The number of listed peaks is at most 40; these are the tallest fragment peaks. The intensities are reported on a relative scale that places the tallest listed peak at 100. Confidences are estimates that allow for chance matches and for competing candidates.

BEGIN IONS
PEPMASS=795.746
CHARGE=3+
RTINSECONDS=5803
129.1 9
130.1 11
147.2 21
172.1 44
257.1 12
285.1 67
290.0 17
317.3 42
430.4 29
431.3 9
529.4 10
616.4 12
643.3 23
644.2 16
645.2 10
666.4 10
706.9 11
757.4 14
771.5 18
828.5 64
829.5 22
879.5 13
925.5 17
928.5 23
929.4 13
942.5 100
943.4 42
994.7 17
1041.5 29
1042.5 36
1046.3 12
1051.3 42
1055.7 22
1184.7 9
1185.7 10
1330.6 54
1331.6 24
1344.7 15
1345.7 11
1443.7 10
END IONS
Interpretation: NGLLTEHYIC[Carbamidomethyl]EINGQNVIGLK
Conf.: 99%
Modified residues: carbamidomethylation on C10
Molecular formula: C104H169N29O33S
Bonds covered: 16 of 20
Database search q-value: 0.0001
Source protein: Sdcbp protein (sdcbp2, Q803J6)
Taxon: Danio rerio
Precursor neutral mass: 2384.216 Da
Order not shown by the fragments: N1-G2, T5-E6, H7-Y8, G19-L20
Fragment matches:
  942.5 y9
  285.1 b3
  828.5 y8
  1330.6 b11
  172.1 b2
  1051.3 y18^2+
  317.3 y3
  943.4 y9 13C
  1042.5 y18-H2O^2+ or y18-NH3^2+
  430.4 y4
  1041.5 b9
  1331.6 b11 13C
  643.3 y6
  928.5 b8
  1055.7 y10
  829.5 y8 13C
  147.2 y1
  771.5 y7
  925.5 y9-NH3
  994.7 y17^2+
  1344.7 y12
  929.4 b8 13C
  879.5 y15^2+
  257.1 a3
  130.1 y1-NH3
  1345.7 y12 13C
  1443.7 b12
  529.4 y5
  129.1 y1-H2O
  1184.7 y11
  431.3 y4 13C

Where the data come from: The sample was obtained from Danio rerio. Sample details: material: extracellular vesicles. The peptides result from digestion with trypsin. Measured on LTQ Orbitrap (HCD). Fragment tolerance: 0.5 m/z.